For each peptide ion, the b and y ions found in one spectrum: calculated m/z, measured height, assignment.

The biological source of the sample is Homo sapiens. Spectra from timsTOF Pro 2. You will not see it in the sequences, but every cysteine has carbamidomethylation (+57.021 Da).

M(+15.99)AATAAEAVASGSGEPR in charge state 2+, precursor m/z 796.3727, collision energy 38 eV
mz 1191.531 intensity 73 "b14"
mz 1134.510 intensity 45 "b13"
mz 1047.478 intensity 80 "b12"
mz 903.424 intensity 22 "b10"
mz 832.387 intensity 52 "b9"
mz 760.358 intensity 77 "y8"
mz 689.321 intensity 98 "y7"
mz 545.268 intensity 100 "y5"
mz 533.239 intensity 69 "b6"
mz 458.236 intensity 75 "y4"
mz 401.214 intensity 21 "y3"

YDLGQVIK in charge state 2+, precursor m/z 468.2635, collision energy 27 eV
mz 789.414 intensity 28 "b7"
mz 772.456 intensity 91 "y7"
mz 676.330 intensity 44 "b6"
mz 657.429 intensity 100 "y6"
mz 544.345 intensity 56 "y5"
mz 359.265 intensity 32 "y3"
mz 279.098 intensity 39 "b2"
mz 260.197 intensity 17 "y2"

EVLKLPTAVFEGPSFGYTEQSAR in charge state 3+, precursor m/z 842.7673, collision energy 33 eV
mz 1299.596 intensity 7 "y12"
mz 1284.720 intensity 15 "b12"
mz 1242.575 intensity 19 "y11"
mz 1227.698 intensity 6 "b11"
mz 1145.522 intensity 6 "y10"
mz 1141.073 intensity 14 "b21(2+)"
mz 1098.656 intensity 20 "b10"
mz 1097.557 intensity 25 "b20(2+)"
mz 1058.490 intensity 17 "y9"
mz 1033.528 intensity 12 "b19(2+)"
mz 1029.002 intensity 23 "y19(2+)"
mz 972.460 intensity 31 "y18(2+)"
mz 951.587 intensity 34 "b9"
mz 918.483 intensity 32 "b17(2+)"
mz 911.422 intensity 71 "y8"
mz 854.400 intensity 37 "y7"
mz 852.519 intensity 29 "b8"
mz 836.951 intensity 39 "b16(2+)"
mz 808.440 intensity 27 "b15(2+)"
mz 788.357 intensity 71 "y14(2+)"
mz 734.906 intensity 38 "b14(2+)"
mz 714.823 intensity 61 "y13(2+)"
mz 691.390 intensity 44 "b13(2+)"
mz 691.337 intensity 36 "y6"
mz 650.302 intensity 100 "y12(2+)"
mz 642.864 intensity 35 "b12(2+)"
mz 621.791 intensity 97 "y11(2+)"
mz 614.353 intensity 42 "b11(2+)"
mz 590.289 intensity 35 "y5"
mz 583.381 intensity 40 "b5"
mz 549.832 intensity 13 "b10(2+)"
mz 529.749 intensity 51 "y9(2+)"
mz 476.297 intensity 36 "b9(2+)"
mz 470.297 intensity 18 "b4"
mz 461.247 intensity 38 "y4"
mz 426.763 intensity 36 "b8(2+)"
mz 342.202 intensity 50 "b3"
mz 333.188 intensity 13 "y3"
mz 229.118 intensity 34 "b2"

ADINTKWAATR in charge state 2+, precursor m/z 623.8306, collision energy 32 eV
mz 971.495 intensity 12 "b9"
mz 947.506 intensity 75 "y8"
mz 900.457 intensity 47 "b8"
mz 833.463 intensity 50 "y7"
mz 829.420 intensity 50 "b7"
mz 732.415 intensity 62 "y6"
mz 643.341 intensity 61 "b6"
mz 604.320 intensity 100 "y5"
mz 515.246 intensity 42 "b5"
mz 418.241 intensity 46 "y4"
mz 414.198 intensity 75 "b4"
mz 347.204 intensity 89 "y3"
mz 300.155 intensity 44 "b3"
mz 276.167 intensity 58 "y2"